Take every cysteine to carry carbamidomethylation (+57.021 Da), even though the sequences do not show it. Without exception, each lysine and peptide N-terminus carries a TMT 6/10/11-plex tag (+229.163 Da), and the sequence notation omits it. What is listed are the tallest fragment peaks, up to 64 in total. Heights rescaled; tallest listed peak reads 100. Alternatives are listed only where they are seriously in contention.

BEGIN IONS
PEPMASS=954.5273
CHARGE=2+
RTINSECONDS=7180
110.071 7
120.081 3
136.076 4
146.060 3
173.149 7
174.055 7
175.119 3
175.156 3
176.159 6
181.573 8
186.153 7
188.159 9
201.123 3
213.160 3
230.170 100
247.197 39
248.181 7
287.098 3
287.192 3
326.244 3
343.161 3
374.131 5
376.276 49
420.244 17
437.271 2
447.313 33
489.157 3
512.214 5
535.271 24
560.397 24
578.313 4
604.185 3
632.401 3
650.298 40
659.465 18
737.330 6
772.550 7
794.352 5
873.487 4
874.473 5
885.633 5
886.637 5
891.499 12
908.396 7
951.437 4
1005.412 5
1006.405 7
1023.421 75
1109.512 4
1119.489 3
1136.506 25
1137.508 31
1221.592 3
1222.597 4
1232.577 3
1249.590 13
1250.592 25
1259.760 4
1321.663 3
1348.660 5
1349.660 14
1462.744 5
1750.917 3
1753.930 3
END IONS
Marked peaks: 213.160 -> int. IV; 230.170 -> tag ion; 287.098 -> int. GND; 326.244 -> int. IIV; 343.161 -> int. NDI; 374.131 -> int. DSGN; 376.276 -> y1; 420.244 -> b1; 447.313 -> y2; 535.271 -> b2; 560.397 -> y3; 650.298 -> b3; 659.465 -> y4; 737.330 -> b4; 772.550 -> y5; 794.352 -> b5; 885.633 -> y6; 886.637 -> y6 isotope; 908.396 -> b6; 1005.412 -> b7-H2O; 1023.421 -> b7; 1119.489 -> b8-NH3; 1136.506 -> b8; 1137.508 -> b8 isotope; 1221.592 -> a9; 1249.590 -> b9; 1348.660 -> b10
Candidate peptides:
* W(+3.99)DDSGNDIIVLAK (confidence 0.90)
Molecular formula: C79[13C]8H140N18[15N]2O27 | Error: -0.3 ppm | Explained intensity: 68% | Bond coverage: 12 of 12

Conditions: The sample analysed here came from Mus musculus. Sample conditions: strain: C57BL/6J background; material: hippocampus; time: postnatal day 20; extract: total proteome (phospho-enrichment flow-through), high-pH reversed-phase fraction; tmt mix: 5 control and 5 Ndr1/2 double knockout hippocampi; fraction: high-pH fraction 4. Protein digestion was performed with trypsin. Mass spectrometer Orbitrap Eclipse, fragmentation HCD.